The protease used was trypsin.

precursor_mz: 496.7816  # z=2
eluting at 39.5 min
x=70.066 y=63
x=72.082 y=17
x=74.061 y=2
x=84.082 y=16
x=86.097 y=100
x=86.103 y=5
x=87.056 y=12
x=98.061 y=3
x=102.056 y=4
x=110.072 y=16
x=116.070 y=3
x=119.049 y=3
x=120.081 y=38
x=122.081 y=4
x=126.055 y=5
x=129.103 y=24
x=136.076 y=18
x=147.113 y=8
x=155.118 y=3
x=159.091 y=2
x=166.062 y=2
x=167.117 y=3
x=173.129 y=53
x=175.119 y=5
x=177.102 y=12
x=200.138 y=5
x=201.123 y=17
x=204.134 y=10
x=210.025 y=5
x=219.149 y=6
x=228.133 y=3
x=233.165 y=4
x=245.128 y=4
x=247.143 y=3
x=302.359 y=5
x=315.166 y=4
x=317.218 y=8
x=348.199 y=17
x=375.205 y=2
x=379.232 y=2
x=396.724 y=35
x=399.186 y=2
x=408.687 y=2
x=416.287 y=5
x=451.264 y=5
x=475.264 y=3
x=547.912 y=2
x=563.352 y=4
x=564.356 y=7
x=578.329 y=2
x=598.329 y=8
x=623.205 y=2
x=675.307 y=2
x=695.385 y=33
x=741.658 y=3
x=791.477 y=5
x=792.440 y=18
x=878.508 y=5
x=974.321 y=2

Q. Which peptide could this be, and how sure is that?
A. SLPPFIYR
Reliability: 98%

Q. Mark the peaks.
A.
* 70.066 = imm(P)
* 86.097 = imm(L/I)
* 120.081 = imm(F)
* 136.076 = imm(Y)
* 173.129 = a2
* 175.119 = y1
* 201.123 = b2
* 245.128 = PF internal
* 348.199 = y5^2+
* 396.724 = y6^2+
* 451.264 = y3
* 598.329 = y4
* 695.385 = y5
* 792.440 = y6
Probably co-isolated: LSNIFVIGK, charge 2, m/z 495.80; its peaks: y1 147.113, y2 204.134, b3 315.166, y3 317.218, y4 416.287, y5 563.352